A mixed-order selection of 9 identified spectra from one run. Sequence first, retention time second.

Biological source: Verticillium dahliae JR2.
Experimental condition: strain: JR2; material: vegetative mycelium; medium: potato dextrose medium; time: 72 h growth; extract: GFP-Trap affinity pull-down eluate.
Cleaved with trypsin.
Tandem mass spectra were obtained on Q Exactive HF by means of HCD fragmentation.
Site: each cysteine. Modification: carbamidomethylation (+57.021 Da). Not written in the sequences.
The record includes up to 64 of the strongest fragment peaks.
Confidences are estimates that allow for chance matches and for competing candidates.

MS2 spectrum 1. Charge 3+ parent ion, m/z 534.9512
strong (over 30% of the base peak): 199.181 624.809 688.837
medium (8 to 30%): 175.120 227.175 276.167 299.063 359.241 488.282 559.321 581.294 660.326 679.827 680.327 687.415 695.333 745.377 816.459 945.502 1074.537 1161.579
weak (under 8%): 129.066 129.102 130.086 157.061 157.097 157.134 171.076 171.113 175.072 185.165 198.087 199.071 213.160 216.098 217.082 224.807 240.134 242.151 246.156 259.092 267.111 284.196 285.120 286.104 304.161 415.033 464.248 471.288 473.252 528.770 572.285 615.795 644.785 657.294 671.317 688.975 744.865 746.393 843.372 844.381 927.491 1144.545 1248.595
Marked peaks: 175.120 is y1 | 246.156 is y2 | 359.241 is y3 | 488.282 is y4 | 559.321 is y5 | 687.415 is y6 | 816.459 is y7 | 945.502 is y8 | 473.252 is y8++ | 1074.537 is y9 | 1161.579 is y10 | 581.294 is y10++ | 1248.595 is y11 | 624.809 is y11++ | 660.326 is y12++ | 688.837 is y13++ | 745.377 is y14++ | 227.175 is b2 | 284.196 is b3 | 927.491 is y8-H2O | 464.248 is y8-H2O++ | 528.770 is y9-H2O++ | 1144.545 is y10-NH3 | 572.285 is y10-H2O++ | 615.795 is y11-H2O++ | 679.827 is y13-H2O++ | 680.327 is y13-NH3++ | 199.181 is a2 | 129.066 is internal GA | 157.061 is internal SS-H2O | 171.113 is internal IG | 175.072 is internal SS | 198.087 is internal GAS-H2O | 199.071 is internal SE-H2O | 216.098 is internal GAS | 217.082 is internal SE | 242.151 is internal IGA | 259.092 is internal EE
Shortlist:
- IIGASSEEEKAELAR: firm, 99%
RT: 19.4 min

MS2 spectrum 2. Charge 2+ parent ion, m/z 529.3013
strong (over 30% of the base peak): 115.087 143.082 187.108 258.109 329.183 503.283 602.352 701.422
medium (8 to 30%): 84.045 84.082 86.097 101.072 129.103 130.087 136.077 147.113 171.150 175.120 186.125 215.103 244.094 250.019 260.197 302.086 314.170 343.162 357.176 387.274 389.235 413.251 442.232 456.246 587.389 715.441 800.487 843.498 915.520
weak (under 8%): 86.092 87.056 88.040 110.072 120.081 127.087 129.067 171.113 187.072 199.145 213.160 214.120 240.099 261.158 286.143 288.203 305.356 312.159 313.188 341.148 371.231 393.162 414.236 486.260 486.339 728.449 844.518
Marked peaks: 147.113 is y1 | 260.197 is y2 | 503.283 is y4 | 602.352 is y5 | 701.422 is y6 | 800.487 is y7 | 915.520 is y8 | 143.082 is b2 | 258.109 is b3 | 357.176 is b4 | 456.246 is b5 | 129.103 is y1-H2O | 130.087 is y1-NH3 | 371.231 is y3-H2O | 486.260 is y4-NH3 | 240.099 is b3-H2O | 115.087 is a2 | 329.183 is a4 | 171.150 is internal VV-CO | 186.125 is internal VN-CO | 187.072 is internal AD | 187.108 is internal DV-CO | 199.145 is internal VV | 214.120 is internal VN | 215.103 is internal DV | 244.094 is internal NE | 286.143 is internal ADV | 313.188 is internal VVN | 314.170 is internal DVV | 343.162 is internal VNE | 442.232 is internal VVNE | 84.045 is immonium E-H2O | 84.082 is immonium K-NH3 | 86.097 is immonium L/I | 87.056 is immonium N | 88.040 is immonium D
Shortlist:
- AADVVVNEIK: firm, 99%
RT: 24.0 min

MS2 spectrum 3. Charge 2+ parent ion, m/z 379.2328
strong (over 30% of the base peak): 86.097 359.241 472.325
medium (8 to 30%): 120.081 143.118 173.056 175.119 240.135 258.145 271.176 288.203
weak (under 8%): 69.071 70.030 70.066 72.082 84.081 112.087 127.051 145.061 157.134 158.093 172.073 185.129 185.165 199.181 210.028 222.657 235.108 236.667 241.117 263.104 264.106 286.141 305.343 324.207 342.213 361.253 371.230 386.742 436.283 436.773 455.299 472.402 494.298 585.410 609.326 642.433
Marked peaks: 175.119 is y1 | 288.203 is y2 | 359.241 is y3 | 472.325 is y4 | 236.667 is y4++ | 642.433 is y6 | 286.141 is b3 | 158.093 is y1-NH3 | 271.176 is y2-NH3 | 342.213 is y3-NH3 | 455.299 is y4-NH3 | 258.145 is a3 | 157.134 is internal AL-CO | 185.129 is internal AL | 72.082 is immonium V | 86.097 is immonium L/I | 112.087 is immonium R-NH3
Shortlist:
- DVALAIR: firm, 98%
RT: 43.5 min

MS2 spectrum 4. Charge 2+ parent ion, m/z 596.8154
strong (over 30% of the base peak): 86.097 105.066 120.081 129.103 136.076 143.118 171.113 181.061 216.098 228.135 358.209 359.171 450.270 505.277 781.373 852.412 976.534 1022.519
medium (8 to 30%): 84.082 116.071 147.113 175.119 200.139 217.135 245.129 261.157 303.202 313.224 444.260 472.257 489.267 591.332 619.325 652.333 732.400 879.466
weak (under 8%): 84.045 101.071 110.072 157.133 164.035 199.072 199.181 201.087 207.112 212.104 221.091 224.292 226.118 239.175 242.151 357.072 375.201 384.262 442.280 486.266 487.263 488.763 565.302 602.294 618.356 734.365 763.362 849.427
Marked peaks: 147.113 is y1 | 303.202 is y3 | 450.270 is y4 | 565.302 is y5 | 652.333 is y6 | 781.373 is y7 | 852.412 is y8 | 1022.519 is y10 | 171.113 is b2 | 228.135 is b3 | 129.103 is y1-H2O | 763.362 is y7-H2O | 143.118 is a2 | 200.139 is a3 | 201.087 is internal AE | 242.151 is internal GLA | 84.045 is immonium E-H2O | 84.082 is immonium K-NH3 | 86.097 is immonium L/I | 120.081 is immonium F
Shortlist:
- GLGLAESDFGVK: firm, 99%
RT: 41.4 min

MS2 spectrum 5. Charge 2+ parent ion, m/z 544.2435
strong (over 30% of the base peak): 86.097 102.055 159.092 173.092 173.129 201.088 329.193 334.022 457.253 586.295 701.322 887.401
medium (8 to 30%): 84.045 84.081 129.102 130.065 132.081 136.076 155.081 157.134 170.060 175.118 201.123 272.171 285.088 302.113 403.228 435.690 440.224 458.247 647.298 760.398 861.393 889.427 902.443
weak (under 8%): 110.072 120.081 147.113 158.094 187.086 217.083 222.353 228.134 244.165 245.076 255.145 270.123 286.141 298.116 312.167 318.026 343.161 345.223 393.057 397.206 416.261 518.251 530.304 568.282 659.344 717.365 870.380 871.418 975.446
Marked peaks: 175.118 is y1 | 272.171 is y2 | 329.193 is y3 | 457.253 is y4 | 586.295 is y5 | 701.322 is y6 | 887.401 is y7 | 201.088 is b2 | 158.094 is y1-NH3 | 255.145 is y2-NH3 | 312.167 is y3-NH3 | 440.224 is y4-NH3 | 568.282 is y5-H2O | 870.380 is y7-NH3 | 435.690 is y7-NH3++ | 173.092 is a2 | 155.081 is internal GP | 217.083 is internal DE-CO | 245.076 is internal DE | 302.113 is internal WD | 84.045 is immonium E-H2O | 102.055 is immonium E | 159.092 is immonium W
Shortlist:
- AEWDEQGPR: firm, 99%
Likely interfering peptide: LNDVEDVER (2+), giving 228.134 is b2 | 343.161 is b3 | 403.228 is y3 | 647.298 is y5 | 861.393 is y7
RT: 17.9 min

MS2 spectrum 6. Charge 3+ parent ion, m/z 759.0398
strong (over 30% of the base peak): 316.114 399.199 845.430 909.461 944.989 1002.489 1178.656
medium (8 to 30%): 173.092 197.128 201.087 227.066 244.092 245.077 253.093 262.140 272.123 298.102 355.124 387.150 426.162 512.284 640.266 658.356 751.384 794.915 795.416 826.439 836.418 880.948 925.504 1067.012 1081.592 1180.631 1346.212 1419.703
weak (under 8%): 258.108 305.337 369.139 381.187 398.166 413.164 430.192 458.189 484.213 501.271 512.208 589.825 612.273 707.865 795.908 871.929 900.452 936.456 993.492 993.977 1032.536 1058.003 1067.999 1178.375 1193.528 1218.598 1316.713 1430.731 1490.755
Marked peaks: 262.140 is y2 | 399.199 is y3 | 512.284 is y4 | 826.439 is y7 | 925.504 is y8 | 1081.592 is y10 | 1178.656 is y11 | 589.825 is y11++ | 658.356 is y12++ | 1430.731 is y13 | 751.384 is y14++ | 794.915 is y15++ | 845.430 is y16++ | 880.948 is y17++ | 909.461 is y18++ | 944.989 is y19++ | 1002.489 is y20++ | 1067.012 is y21++ | 272.123 is b3 | 387.150 is b4 | 458.189 is b5 | 381.187 is y3-H2O | 836.418 is y16-H2O++ | 871.929 is y17-H2O++ | 900.452 is y18-H2O++ | 936.456 is y19-NH3++ | 993.492 is y20-H2O++ | 993.977 is y20-NH3++ | 1058.003 is y21-H2O++ | 369.139 is b4-H2O | 430.192 is a5 | 173.092 is internal AT | 201.087 is internal AE | 227.066 is internal ED-H2O | 244.092 is internal DAG | 245.077 is internal ED | 253.093 is internal DH | 298.102 is internal AED-H2O | 316.114 is internal AED | 795.416 is y15++ iso1
Shortlist:
- AAEDAGATSADHPGVVSNILHDK: firm, 99%
RT: 25.5 min

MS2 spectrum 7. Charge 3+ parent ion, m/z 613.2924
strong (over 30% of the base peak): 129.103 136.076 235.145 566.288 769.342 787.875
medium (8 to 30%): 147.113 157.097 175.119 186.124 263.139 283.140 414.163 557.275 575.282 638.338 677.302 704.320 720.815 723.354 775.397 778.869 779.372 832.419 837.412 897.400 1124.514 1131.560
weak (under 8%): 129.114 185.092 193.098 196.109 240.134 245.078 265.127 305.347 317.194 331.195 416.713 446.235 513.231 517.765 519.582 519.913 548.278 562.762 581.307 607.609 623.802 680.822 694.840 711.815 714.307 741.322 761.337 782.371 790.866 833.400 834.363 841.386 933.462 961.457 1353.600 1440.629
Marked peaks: 175.119 is y1 | 638.338 is y6 | 775.397 is y7 | 933.462 is y9 | 517.765 is y10++ | 1131.560 is y11 | 566.288 is y11++ | 623.802 is y12++ | 680.822 is y13++ | 790.866 is y15++ | 841.386 is y16++ | 157.097 is b2 | 557.275 is y11-H2O++ | 240.134 is b3-H2O | 129.103 is a2 | 607.609 is parent-NH3+++ | 129.114 is immonium R | 136.076 is immonium Y
Shortlist:
- GVTGYNDPTGTHGPHATR: good, 85%
- GVTGYNDPTTGHGPHATR: speculative, 10%
These differ by one swap of neighbours.
RT: 14.6 min

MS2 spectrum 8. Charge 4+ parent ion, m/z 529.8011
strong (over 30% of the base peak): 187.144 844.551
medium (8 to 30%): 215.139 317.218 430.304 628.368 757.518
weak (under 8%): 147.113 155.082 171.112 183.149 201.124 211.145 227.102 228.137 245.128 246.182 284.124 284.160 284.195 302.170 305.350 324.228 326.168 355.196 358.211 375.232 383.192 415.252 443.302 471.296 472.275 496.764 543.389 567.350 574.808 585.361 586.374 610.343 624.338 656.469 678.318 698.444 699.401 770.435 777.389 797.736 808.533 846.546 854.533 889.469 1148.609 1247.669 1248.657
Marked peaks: 147.113 is y1 | 246.182 is y2 | 472.275 is y4 | 628.368 is y6 | 699.401 is y7 | 770.435 is y8 | 245.128 is b2 | 358.211 is b3 | 471.296 is b4 | 496.764 is b9++ | 1148.609 is b11 | 574.808 is b11++ | 1247.669 is b12 | 624.338 is b12++ | 443.302 is a4
Shortlist:
- FPLIPGHETVGVVAAVGPEVK: firm, 99%
Likely interfering peptide: TISTLLIGLK (2+), giving 215.139 is b2 | 302.170 is b3 | 317.218 is y3 | 430.304 is y4 | 543.389 is y5 | 656.469 is y6 | 757.518 is y7 | 844.551 is y8
RT: 52.1 min

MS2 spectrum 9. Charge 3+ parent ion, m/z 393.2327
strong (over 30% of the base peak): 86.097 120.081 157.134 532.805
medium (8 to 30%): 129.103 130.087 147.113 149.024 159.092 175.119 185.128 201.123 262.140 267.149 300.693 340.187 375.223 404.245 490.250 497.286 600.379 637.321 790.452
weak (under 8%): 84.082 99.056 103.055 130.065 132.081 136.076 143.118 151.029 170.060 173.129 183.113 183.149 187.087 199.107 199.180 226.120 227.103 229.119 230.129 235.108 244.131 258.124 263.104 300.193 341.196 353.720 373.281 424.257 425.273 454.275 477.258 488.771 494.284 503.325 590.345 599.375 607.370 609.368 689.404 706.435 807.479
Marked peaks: 175.119 is y1 | 494.284 is y3 | 607.370 is y4 | 706.435 is y5 | 353.720 is y5++ | 807.479 is y6 | 404.245 is y6++ | 497.286 is y7++ | 532.805 is y8++ | 185.128 is b2 | 477.258 is y3-NH3 | 590.345 is y4-NH3 | 689.404 is y5-NH3 | 790.452 is y6-NH3 | 488.771 is y7-NH3++ | 157.134 is a2 | 173.129 is internal TV-CO | 183.113 is internal TV-H2O | 201.123 is internal TV | 230.129 is internal AW-CO | 258.124 is internal AW | 86.097 is immonium L/I | 136.076 is immonium Y | 159.092 is immonium W
Shortlist:
- IAWTVLYRR: firm, 99%
RT: 33.9 min